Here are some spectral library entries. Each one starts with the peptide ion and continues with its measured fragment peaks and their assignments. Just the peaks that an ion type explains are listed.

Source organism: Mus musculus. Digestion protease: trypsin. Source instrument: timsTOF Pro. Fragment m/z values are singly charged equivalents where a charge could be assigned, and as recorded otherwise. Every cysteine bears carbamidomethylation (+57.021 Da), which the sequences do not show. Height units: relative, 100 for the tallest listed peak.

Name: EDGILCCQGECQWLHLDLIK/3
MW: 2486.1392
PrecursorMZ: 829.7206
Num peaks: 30
302.0959 11 b3
387.1864 10 a4
397.1721 11 b4-H2O
415.1807 14 b4
500.2700 2 a5
510.2530 12 b5-H2O
528.2643 5 b5
601.3918 2 y5
670.2844 3 b6-H2O
688.2975 2 b6
738.4488 8 y6
748.3610 2 y18+++
811.9080 3 y13-NH3++
823.7151 2 precursor-H2O+++
851.5329 7 y7
1037.6130 4 y8
1179.5537 2 y19++
1325.7004 1 y10
1454.7533 1 y11
1511.7612 16 y12
1639.8177 8 y13
1781.8390 2 y14-H2O
1799.8536 41 y14
1942.8536 11 y15-NH3
1959.8831 86 y15
2072.9639 100 y16
2186.0547 2 y17
2187.0405 4 y17 M+1
2243.0764 8 y18
2487.1455 83 precursor
Confidence in the match: 99%